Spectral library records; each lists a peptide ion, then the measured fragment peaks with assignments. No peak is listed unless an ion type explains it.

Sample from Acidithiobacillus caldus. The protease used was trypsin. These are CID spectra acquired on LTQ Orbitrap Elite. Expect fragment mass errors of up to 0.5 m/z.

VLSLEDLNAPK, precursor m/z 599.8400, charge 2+
(185.20 11) <a2>
(213.16 15) <b2>
(244.19 12) <y2>
(300.24 6) <b3>
(315.19 8) <y3>
(395.29 8) <b4-H2O>
(429.31 10) <y4>
(485.00 12) <y9-H2O^2+>
(493.80 15) <y9^2+>
(542.33 14) <b5 or y5>
(550.52 11) <y10^2+>
(590.97 100) <precursor-H2O^2+>
(657.45 24) <y6 or b6>
(770.48 7) <b7>
(786.48 41) <y7>
(787.52 8) <y7 isotope>
(899.59 15) <y8>
(955.60 11) <b9>
(986.59 93) <y9>
(987.57 17) <y9 isotope>
Match confidence: 0.99

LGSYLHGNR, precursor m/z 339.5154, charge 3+
(171.05 5) <b2>
(327.36 4) <b6-H2O^2+>
(333.52 21) <precursor-H2O^3+>
(346.21 2) <y3>
(380.41 2) <y6^2+>
(423.78 33) <y7^2+>
(443.43 23) <y8-H2O^2+>
(452.38 100) <y8^2+>
Match confidence: 0.99

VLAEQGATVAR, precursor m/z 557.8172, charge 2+
(175.26 14) <y1>
(185.27 20) <a2>
(213.15 33) <b2>
(246.27 13) <y2>
(284.20 15) <b3>
(345.43 10) <y3>
(413.31 20) <b4>
(446.31 27) <y4>
(451.95 39) <y9^2+>
(508.49 25) <y10^2+>
(513.31 12) <a5>
(517.33 15) <y5>
(541.35 98) <b5>
(542.34 11) <b5 isotope>
(549.05 78) <precursor-H2O^2+>
(574.38 75) <y6>
(575.36 16) <y6 isotope>
(669.40 10) <b7>
(702.45 63) <y7>
(703.45 21) <y7 isotope>
(831.52 43) <y8>
(832.68 14) <y8 isotope>
(902.56 100) <y9>
(903.57 36) <y9 isotope>
Match confidence: 0.99

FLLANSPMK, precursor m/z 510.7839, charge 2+
(233.10 30) <a2>
(261.13 37) <b2>
(374.23 12) <b3>
(375.19 7) <y3>
(380.73 6) <y7^2+>
(445.34 4) <b4>
(462.28 4) <y4>
(501.92 40) <precursor-H2O^2+>
(576.30 9) <y5>
(647.33 27) <y6>
(648.26 4) <y6 isotope>
(760.39 100) <y7>
(761.35 15) <y7 isotope>
(873.47 4) <y8>
Match confidence: 0.99